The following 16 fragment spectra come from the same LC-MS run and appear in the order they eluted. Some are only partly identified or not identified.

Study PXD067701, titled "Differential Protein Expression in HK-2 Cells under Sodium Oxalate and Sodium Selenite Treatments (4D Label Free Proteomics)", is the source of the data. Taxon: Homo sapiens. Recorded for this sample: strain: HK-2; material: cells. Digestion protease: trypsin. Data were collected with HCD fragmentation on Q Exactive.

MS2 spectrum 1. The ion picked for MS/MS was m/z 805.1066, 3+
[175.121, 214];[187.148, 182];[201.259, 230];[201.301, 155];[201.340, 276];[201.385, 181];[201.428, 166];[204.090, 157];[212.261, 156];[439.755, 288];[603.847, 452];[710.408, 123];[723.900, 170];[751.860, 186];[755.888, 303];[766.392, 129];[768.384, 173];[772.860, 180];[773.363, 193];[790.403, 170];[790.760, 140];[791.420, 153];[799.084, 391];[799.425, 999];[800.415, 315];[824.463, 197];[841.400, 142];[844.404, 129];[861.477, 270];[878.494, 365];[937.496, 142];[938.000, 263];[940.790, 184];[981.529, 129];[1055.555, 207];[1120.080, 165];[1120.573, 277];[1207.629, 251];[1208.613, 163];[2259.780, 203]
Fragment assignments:
m/z 175.12: y1 +R
m/z 878.49: y7
m/z 439.76: y7^2+
m/z 603.85: y10^2+ +SQI
m/z 824.46: y14^2+
m/z 937.50: y16^2+ +PE
m/z 766.39: b7
m/z 981.53: b9 +SK
m/z 1207.63: b11 +PE
m/z 768.38: b14^2+ +SQI
m/z 1120.08: b20^2+
m/z 861.48: y7-17
m/z 1055.56: y18-17^2+
m/z 799.08: prec-18^3+
m/z 799.43: prec-17^3+
m/z 938.00: y16^2+ M+1
m/z 1120.57: b20^2+ M+1
Best candidate: ASQPRPESKPESQIPPQRPQR, good, 85%
Theoretical neutral mass: 2412.2622 Da; Precursor mass error: +14.8 ppm; Cleavages seen: 6 of 20

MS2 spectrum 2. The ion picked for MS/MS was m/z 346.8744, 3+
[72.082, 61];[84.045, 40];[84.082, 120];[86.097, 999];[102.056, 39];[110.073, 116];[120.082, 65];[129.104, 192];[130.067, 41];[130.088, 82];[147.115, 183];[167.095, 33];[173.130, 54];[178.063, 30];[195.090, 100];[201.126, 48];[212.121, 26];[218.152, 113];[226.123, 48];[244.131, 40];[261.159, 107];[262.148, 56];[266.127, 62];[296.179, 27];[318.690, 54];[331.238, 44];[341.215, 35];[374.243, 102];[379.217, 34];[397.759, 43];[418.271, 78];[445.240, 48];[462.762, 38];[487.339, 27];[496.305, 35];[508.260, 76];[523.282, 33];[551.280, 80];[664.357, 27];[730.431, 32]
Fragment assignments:
m/z 147.12: y1 +K
m/z 218.15: y2 +A
m/z 331.24: y3 +L
m/z 418.27: y4 +S
m/z 266.13: b3 +GAH
m/z 379.22: b4 +L
m/z 508.26: b5 +E
m/z 129.10: y1-18
m/z 130.09: y1-17
m/z 201.13: y2-17
m/z 84.05: Imm-E-18
m/z 84.08: Imm-K-17
m/z 86.10: Imm-L/I
m/z 102.06: Imm-E
m/z 110.07: Imm-H
Best candidate: GAHLELSLAK, firm, 98%
Theoretical neutral mass: 1037.5869 Da; Precursor mass error: +13.9 ppm; Cleavages seen: 7 of 9

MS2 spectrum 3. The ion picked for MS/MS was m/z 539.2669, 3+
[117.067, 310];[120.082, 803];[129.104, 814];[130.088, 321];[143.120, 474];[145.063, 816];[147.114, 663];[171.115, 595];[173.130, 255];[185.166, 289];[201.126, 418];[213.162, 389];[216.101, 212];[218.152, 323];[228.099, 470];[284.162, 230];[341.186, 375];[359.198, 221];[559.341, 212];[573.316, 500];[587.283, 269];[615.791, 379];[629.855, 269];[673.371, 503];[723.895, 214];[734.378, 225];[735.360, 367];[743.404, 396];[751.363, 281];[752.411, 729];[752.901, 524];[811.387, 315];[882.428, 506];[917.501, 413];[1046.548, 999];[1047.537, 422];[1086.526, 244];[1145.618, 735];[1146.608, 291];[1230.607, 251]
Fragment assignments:
m/z 147.11: y1 +K
m/z 218.15: y2 +A
m/z 751.36: y14^2+
m/z 129.10: y1-18
m/z 130.09: y1-17
m/z 201.13: y2-17
m/z 882.43: y8-18
Best candidate: NSSAVEQDHAK[+43.0058]TSAK, speculative, 35%

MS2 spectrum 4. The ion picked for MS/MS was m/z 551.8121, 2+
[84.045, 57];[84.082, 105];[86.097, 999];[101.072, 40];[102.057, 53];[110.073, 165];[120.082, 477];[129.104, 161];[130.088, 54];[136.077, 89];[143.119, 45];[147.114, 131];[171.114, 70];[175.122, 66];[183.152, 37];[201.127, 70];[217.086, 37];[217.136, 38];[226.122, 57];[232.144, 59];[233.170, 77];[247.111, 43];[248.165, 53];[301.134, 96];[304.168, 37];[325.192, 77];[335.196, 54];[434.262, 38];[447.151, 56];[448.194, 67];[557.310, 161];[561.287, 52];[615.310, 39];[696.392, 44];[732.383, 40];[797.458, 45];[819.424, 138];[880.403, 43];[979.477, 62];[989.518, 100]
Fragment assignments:
m/z 147.11: y1 +K
m/z 732.38: y6
m/z 819.42: y7 +S
m/z 989.52: y9 +GL
m/z 171.11: b2 +LG
m/z 615.31: b6
m/z 129.10: y1-18
m/z 130.09: y1-17
m/z 143.12: a2
m/z 84.05: Imm-E-18
m/z 84.08: Imm-K-17
m/z 86.10: Imm-L/I
m/z 102.06: Imm-E
Best candidate: LGLSDEEIVK, firm, 99%
Theoretical neutral mass: 1101.5918 Da; Precursor mass error: +16.2 ppm; Cleavages seen: 6 of 9

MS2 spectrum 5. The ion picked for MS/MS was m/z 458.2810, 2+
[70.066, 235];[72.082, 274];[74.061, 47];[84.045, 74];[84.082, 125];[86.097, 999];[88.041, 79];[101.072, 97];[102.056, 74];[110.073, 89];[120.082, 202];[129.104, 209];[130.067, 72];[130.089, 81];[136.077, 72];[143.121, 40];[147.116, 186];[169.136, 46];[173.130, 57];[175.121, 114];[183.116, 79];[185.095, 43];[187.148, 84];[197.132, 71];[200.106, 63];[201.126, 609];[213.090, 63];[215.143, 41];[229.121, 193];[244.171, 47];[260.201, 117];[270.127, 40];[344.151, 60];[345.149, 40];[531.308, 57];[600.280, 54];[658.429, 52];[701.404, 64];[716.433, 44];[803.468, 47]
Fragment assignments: none
Best candidate: no confident match

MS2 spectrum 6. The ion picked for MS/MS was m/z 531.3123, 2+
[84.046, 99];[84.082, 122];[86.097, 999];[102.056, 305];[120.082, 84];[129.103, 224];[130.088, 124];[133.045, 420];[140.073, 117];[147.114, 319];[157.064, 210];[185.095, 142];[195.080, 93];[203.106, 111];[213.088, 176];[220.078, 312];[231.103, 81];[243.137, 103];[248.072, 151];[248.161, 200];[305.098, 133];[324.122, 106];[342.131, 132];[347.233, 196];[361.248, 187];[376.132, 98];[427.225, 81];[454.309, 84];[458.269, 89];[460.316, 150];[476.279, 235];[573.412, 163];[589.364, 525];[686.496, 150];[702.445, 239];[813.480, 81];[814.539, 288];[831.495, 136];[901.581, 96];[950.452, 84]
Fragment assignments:
m/z 147.11: y1 +K
m/z 248.16: y2 +T
m/z 361.25: y3 +L
m/z 460.32: y4 +V
m/z 814.54: y8
m/z 901.58: y9 +S
m/z 248.07: b2 +C[+57.0215]S
m/z 305.10: b3 +G
m/z 376.13: b4 +A
m/z 129.10: y1-18
m/z 130.09: y1-17
m/z 133.05: a1
m/z 220.08: a2
m/z 84.08: Imm-K-17
m/z 86.10: Imm-L/I
Best candidate: C[+57.0215]SGAIIVLTK, firm, 99%
Theoretical neutral mass: 1060.5951 Da; Precursor mass error: +14.1 ppm; Cleavages seen: 8 of 9

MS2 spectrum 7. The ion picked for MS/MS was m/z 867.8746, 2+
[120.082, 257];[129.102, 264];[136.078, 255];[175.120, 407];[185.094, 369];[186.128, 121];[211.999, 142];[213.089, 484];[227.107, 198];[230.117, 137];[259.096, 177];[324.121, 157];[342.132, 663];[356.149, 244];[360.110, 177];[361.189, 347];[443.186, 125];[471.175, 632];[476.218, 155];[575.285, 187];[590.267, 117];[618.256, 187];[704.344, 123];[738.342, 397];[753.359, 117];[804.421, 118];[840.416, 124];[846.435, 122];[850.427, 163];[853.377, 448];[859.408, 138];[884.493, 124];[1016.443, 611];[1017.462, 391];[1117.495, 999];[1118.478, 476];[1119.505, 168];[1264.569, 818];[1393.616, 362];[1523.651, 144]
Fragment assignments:
m/z 175.12: y1 +R
m/z 361.19: y3 +AD
m/z 476.22: y4 +D
m/z 575.29: y5 +V
m/z 738.34: y6 +Y
m/z 853.38: y7 +D
m/z 1016.44: y8 +Y
m/z 1117.50: y9 +T
m/z 1264.57: y10 +F
m/z 1393.62: y11 +E
m/z 213.09: b2 +DP
m/z 342.13: b3 +E
m/z 471.18: b4 +E
m/z 618.26: b5 +F
m/z 324.12: b3-18
m/z 185.09: a2
m/z 227.11: PE internal
m/z 259.10: EE internal
m/z 356.15: PEE internal
m/z 120.08: Imm-F
m/z 136.08: Imm-Y
Best candidate: DPEEFTYDYVDADR, firm, 99%
Theoretical neutral mass: 1733.7057 Da; Precursor mass error: +16.7 ppm; Cleavages seen: 11 of 13

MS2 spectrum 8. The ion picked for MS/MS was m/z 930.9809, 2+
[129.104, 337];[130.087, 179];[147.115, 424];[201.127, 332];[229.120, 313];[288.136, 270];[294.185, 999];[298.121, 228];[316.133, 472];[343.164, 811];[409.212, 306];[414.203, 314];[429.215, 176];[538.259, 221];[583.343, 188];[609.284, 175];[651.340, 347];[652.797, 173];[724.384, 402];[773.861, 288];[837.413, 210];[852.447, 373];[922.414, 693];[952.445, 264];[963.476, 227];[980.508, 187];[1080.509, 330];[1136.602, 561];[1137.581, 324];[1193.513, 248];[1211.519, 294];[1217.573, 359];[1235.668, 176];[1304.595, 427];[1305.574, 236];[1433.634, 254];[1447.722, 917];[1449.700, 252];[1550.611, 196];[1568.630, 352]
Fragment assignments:
m/z 147.12: y1 +K
m/z 583.34: y4 +WHL
m/z 852.45: y7 +GPD
m/z 980.51: y8 +Q
m/z 1136.60: y10 +GV
m/z 1235.67: y11 +V
m/z 724.38: y13^2+ +PD
m/z 229.12: b2 +DI
m/z 343.16: b3 +N
m/z 414.20: b4 +A
m/z 129.10: y1-18
m/z 130.09: y1-17
m/z 963.48: y8-17
m/z 201.13: a2
Best candidate: DINAPDVGVQGPDWHLK, firm, 99%
Theoretical neutral mass: 1859.9166 Da; Precursor mass error: +16.5 ppm; Cleavages seen: 9 of 16

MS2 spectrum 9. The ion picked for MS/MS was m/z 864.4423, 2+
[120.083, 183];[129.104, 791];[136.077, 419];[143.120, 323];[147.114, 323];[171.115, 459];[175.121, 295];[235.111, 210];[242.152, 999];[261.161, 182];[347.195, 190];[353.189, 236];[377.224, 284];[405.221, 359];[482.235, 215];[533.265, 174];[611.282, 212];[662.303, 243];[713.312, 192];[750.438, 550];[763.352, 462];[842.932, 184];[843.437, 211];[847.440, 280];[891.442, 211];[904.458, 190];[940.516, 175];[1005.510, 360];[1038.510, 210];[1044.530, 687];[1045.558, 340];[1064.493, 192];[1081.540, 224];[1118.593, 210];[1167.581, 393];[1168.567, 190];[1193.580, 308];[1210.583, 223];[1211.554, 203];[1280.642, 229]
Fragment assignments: none
Best candidate: no peptide assigned

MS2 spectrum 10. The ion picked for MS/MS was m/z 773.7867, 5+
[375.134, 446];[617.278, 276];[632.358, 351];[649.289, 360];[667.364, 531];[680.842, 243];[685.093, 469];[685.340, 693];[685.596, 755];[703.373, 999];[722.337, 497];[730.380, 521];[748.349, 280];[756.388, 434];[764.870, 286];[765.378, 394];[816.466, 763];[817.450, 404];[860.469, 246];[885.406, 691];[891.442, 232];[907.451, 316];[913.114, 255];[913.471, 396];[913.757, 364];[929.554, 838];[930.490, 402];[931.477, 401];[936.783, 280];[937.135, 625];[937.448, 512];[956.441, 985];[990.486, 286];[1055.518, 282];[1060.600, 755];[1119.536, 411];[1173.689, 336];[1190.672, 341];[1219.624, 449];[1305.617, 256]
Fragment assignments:
m/z 722.34: y6
m/z 885.41: y7 +Y
m/z 956.44: y8 +A
m/z 1055.52: y9 +V
m/z 913.11: b24^3+
m/z 936.78: b25^3+ +A
Best candidate: HPEGPDSTILHRPDHPVLHVSWNDAVAYC[+57.0215]TWAGK isolated at M+2, tentative, 40%; or HPEGPDSTILHRPDHPVLHVSWN[+0.9840]DAVAYC[+57.0215]TWAGK isolated at M+1, speculative, 15%
The 1 Da shift has two readings: isotope or deamidation.

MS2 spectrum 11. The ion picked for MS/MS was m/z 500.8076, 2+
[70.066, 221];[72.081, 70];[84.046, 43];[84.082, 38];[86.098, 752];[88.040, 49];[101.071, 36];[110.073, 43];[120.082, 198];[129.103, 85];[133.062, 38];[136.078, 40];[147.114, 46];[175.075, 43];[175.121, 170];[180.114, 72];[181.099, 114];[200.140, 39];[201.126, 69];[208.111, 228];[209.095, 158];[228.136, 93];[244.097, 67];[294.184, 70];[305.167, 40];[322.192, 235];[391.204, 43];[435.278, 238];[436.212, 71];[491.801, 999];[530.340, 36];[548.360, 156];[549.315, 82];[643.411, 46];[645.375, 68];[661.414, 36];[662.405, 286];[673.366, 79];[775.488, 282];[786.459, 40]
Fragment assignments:
m/z 175.12: y1 +R
m/z 322.19: y2 +F
m/z 435.28: y3 +I
m/z 548.36: y4 +L
m/z 662.41: y5 +N
m/z 775.49: y6 +I
m/z 305.17: y2-17
m/z 645.38: y5-17
m/z 208.11: b2-18
m/z 209.10: b2-17
m/z 549.32: b5-17
m/z 661.41: b6-18
m/z 101.07: a1
m/z 491.80: prec-18^2+
m/z 200.14: IN-28 internal
m/z 228.14: IN internal
m/z 70.07: Imm-P
m/z 84.05: Imm-Q-17
m/z 86.10: Imm-L/I
m/z 120.08: Imm-F
Best candidate: QPINLIFR, firm, 99%
Theoretical neutral mass: 999.5866 Da; Precursor mass error: +14.1 ppm; Cleavages seen: 6 of 7

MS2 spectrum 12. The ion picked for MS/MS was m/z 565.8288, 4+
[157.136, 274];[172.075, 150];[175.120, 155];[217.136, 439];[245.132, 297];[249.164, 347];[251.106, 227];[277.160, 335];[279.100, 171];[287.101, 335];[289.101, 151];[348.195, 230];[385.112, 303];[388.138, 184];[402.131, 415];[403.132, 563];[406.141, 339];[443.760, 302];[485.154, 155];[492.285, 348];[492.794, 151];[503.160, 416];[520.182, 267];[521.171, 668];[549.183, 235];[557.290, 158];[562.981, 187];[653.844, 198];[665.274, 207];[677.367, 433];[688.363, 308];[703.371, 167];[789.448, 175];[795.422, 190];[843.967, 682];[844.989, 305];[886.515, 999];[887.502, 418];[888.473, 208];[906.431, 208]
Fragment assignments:
m/z 175.12: y1 +R
m/z 677.37: y5
m/z 653.84: y10^2+
m/z 703.37: y11^2+ +V
m/z 795.42: y13^2+ +AI
m/z 843.97: y14^2+ +P
m/z 562.98: y14^3+
m/z 348.20: b3 +LAY
m/z 157.14: a2
Best candidate: LAYLLPAIVHINHQPYLER, good, 90%
Theoretical neutral mass: 2259.2528 Da; Precursor mass error: +14.7 ppm; Cleavages seen: 7 of 18

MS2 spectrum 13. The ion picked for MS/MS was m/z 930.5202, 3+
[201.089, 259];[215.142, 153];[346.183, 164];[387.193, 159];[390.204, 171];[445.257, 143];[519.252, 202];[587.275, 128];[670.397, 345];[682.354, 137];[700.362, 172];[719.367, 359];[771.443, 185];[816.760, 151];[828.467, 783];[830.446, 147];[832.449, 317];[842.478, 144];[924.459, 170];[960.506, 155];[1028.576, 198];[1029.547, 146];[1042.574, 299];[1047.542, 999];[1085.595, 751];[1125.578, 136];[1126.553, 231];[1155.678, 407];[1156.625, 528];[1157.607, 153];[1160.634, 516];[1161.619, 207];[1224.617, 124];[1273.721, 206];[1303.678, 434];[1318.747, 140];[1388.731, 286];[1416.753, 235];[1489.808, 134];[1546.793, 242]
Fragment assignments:
m/z 828.47: y8
m/z 1028.58: y10 +TV
m/z 1085.60: y11 +G
m/z 1042.57: b9
m/z 1029.55: b19^2+
Best candidate: YGIRPENVIIYGQSIGTVPSVDLAAR isolated at M+1, speculative, 30%

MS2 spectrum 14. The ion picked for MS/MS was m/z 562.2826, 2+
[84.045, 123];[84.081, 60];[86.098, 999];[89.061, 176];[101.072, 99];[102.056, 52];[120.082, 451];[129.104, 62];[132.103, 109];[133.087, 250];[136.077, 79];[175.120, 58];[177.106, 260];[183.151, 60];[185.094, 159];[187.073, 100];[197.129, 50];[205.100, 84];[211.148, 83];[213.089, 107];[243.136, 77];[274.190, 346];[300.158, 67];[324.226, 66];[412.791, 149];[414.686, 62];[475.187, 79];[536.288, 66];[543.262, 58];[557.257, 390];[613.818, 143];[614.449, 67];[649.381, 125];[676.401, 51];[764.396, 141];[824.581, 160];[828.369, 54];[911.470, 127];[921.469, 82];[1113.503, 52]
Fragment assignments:
m/z 175.12: y1 +R
m/z 274.19: y2 +V
m/z 536.29: y4 +FD
m/z 764.40: y6 +DL
m/z 911.47: y7 +F
m/z 213.09: b2 +DP
m/z 475.19: b4 +FD
m/z 185.09: a2
m/z 86.10: Imm-L/I
m/z 120.08: Imm-F
Best candidate: DPFDLFDVR, firm, 99%
Theoretical neutral mass: 1122.5346 Da; Precursor mass error: +14.3 ppm; Cleavages seen: 6 of 8

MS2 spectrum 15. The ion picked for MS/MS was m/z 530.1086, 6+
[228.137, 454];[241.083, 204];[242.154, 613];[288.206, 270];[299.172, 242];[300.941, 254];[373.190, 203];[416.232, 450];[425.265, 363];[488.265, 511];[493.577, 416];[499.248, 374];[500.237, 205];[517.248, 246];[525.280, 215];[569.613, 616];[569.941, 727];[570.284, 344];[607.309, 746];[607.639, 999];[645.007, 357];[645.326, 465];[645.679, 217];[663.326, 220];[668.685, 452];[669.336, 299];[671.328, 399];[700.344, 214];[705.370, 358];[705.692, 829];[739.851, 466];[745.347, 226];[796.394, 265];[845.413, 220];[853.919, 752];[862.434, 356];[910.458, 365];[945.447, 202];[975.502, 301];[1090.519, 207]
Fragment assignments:
m/z 288.21: y2 +LR
m/z 425.27: y3 +H
m/z 862.43: y7
m/z 975.50: y8 +L
m/z 488.27: y8^2+
m/z 1090.52: y9 +D
m/z 671.33: y11^2+ +NH
m/z 739.85: y12^2+ +H
m/z 493.58: y12^3+
m/z 796.39: y13^2+ +L
m/z 853.92: y14^2+ +D
m/z 569.61: y14^3+
m/z 910.46: y15^2+ +I
m/z 607.31: y15^3+
m/z 645.01: y16^3+ +L
m/z 668.69: y17^3+ +A
m/z 242.15: b2 +IQ
m/z 373.19: b3 +M
m/z 517.25: b5 +GS
m/z 745.35: b7 +VE
m/z 945.45: b9 +EA
m/z 845.41: y7-17
m/z 228.14: VQ internal
m/z 299.17: AVQ internal
m/z 607.64: y15^3+ M+1
Best candidate: IQMGSVEEAVQALIDLHNHDLGENHHLR, firm, 99%
Theoretical neutral mass: 3174.5629 Da; Precursor mass error: +14.2 ppm; Cleavages seen: 17 of 27

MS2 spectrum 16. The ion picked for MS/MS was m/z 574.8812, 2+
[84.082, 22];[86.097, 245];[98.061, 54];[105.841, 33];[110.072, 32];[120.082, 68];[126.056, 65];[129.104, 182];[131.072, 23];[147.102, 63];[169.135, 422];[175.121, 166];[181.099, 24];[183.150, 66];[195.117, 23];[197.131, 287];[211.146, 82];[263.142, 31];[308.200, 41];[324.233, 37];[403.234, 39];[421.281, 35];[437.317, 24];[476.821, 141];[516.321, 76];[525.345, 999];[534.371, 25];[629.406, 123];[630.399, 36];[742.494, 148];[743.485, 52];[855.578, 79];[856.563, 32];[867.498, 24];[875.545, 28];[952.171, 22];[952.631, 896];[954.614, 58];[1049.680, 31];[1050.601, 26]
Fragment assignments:
m/z 175.12: y1 +R
m/z 403.23: y3 +LD
m/z 516.32: y4 +I
m/z 629.41: y5 +L
m/z 742.49: y6 +L
m/z 855.58: y7 +L
m/z 952.63: y8 +P
m/z 476.82: y8^2+
m/z 1049.68: y9 +P
m/z 525.35: y9^2+
m/z 197.13: b2 +VP
m/z 169.14: a2
m/z 183.15: PL-28 internal
m/z 211.15: PL internal
m/z 308.20: PPL internal
m/z 324.23: PLL internal
m/z 437.32: PLLL internal
m/z 534.37: PPLLL internal
m/z 86.10: Imm-L/I
Best candidate: VPPLLLILDR, firm, 99%
Theoretical neutral mass: 1147.7329 Da; Precursor mass error: +13.0 ppm; Cleavages seen: 8 of 9